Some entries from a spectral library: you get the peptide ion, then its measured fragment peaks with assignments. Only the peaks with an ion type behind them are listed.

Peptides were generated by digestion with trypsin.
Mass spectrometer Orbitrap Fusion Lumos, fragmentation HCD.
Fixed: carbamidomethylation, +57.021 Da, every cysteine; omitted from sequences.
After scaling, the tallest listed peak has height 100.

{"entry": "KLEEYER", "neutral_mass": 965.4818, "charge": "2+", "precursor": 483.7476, "mzs": [101.107, 102.055, 136.075, 175.119, 225.158, 242.186, 372.178, 467.224, 475.235, 596.268, 725.310, 838.394], "intensities": [3, 4, 14, 25, 7, 5, 5, 14, 33, 15, 96, 100], "ion": ["a(1)", "immonium E", "immonium Y", "y(1)", "b(2)-NH3", "b(2)", "internal LEE", "y(3)", "parent-NH3^2", "y(4)", "y(5)", "y(6)"]}
Estimated probability: 99%

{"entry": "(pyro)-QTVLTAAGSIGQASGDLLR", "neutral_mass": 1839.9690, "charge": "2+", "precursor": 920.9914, "mzs": [175.119, 294.145, 401.286, 425.240, 508.277, 526.287, 573.332, 579.312, 597.327, 668.363, 731.405, 859.467, 916.484, 1029.569, 1173.620, 1244.657, 1315.694], "intensities": [12, 12, 11, 25, 60, 29, 15, 57, 13, 20, 29, 15, 91, 23, 100, 54, 43], "ion": ["y(1)", "b(3)-H2O", "y(3)", "b(4)", "b(5)-H2O", "b(5)", "y(5)", "b(6)-H2O", "b(6)", "b(7)", "y(7)", "y(8)", "y(9)", "y(10)", "y(12)", "y(13)", "y(14)"]}
Estimated probability: 99%